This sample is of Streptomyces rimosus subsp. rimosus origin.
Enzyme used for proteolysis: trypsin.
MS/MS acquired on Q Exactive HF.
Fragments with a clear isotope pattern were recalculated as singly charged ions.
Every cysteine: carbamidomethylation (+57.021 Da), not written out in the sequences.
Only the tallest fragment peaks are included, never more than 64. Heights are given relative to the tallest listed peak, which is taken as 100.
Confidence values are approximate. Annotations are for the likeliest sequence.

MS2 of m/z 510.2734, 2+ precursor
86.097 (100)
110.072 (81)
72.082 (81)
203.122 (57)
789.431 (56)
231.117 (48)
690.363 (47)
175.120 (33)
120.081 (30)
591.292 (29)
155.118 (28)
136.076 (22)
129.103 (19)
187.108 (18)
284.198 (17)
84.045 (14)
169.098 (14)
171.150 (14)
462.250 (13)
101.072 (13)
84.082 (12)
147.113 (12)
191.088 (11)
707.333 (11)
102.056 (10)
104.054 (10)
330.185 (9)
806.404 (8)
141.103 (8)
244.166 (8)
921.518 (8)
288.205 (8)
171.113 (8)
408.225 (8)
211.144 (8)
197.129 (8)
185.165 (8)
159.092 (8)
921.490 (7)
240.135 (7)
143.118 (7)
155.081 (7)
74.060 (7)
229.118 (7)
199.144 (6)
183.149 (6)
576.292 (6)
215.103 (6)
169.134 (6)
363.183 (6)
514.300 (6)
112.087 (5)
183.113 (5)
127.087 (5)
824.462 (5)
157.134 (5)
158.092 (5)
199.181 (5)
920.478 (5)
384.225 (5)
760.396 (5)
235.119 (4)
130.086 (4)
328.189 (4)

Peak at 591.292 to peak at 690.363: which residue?
It works out to 99.071, which fits valine (V) (residue mass 99.068).

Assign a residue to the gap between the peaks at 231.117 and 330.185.
Gap of 99.068 observed, consistent with residue mass 99.068 for valine (V).

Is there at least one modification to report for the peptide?
Negative.

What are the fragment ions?
175.12 (y1), 363.18 (y3), 462.25 (y4), 591.29 (y5), 690.36 (y6), 789.43 (y7), 920.48 (y8), 231.12 (b2), 330.19 (b3), 158.09 (y1-NH3), 203.12 (a2), 328.19 (int(VVE)), 72.08 (imm. V), 84.05 (imm. E-H2O), 102.06 (imm. E), 104.05 (imm. M), 112.09 (imm. R-NH3)

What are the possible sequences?
VMVVEVMGR
Match probability: 99%
Runners-up: none found